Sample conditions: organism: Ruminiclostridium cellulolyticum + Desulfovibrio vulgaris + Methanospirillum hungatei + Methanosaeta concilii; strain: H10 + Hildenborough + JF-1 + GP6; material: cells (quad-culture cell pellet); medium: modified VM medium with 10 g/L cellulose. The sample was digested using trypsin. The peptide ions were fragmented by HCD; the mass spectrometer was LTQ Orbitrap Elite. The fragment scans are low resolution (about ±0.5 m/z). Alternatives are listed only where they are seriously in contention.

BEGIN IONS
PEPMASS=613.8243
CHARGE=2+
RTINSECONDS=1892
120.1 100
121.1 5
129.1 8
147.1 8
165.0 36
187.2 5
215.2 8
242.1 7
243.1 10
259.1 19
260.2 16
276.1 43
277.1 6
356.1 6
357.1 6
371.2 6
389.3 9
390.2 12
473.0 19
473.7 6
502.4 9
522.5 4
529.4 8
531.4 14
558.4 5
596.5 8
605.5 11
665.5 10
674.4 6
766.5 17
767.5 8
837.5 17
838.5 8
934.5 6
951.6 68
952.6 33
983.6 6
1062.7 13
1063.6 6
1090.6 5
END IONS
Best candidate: FQNATYLELK (confidence 99%)
Modified residues: none; Molecular formula: C57H87N13O17; Monoisotopic mass: 1225.6343 Da; Precursor error: -0.2 ppm; Bond coverage: 8 of 9; Measured neutral mass: 1225.634 Da; Residues whose order the peaks leave open: F1-Q2
Fragment assignments: 147.1 [y1 +K], 260.2 [y2 +L], 389.3 [y3 +E], 502.4 [y4 +L], 665.5 [y5 +Y], 766.5 [y6 +T], 837.5 [y7 +A], 951.6 [y8 +N], 276.1 [b2 +FQ], 390.2 [b3 +N], 129.1 [y1-H2O], 242.1 [y2-H2O], 243.1 [y2-NH3], 371.2 [y3-H2O], 934.5 [y8-NH3], 531.4 [y9-H2O(2+)], 259.1 [b2-NH3], 1062.7 [b9-H2O or y9-NH3], 767.5 [y6 isotope], 952.6 [y8 isotope]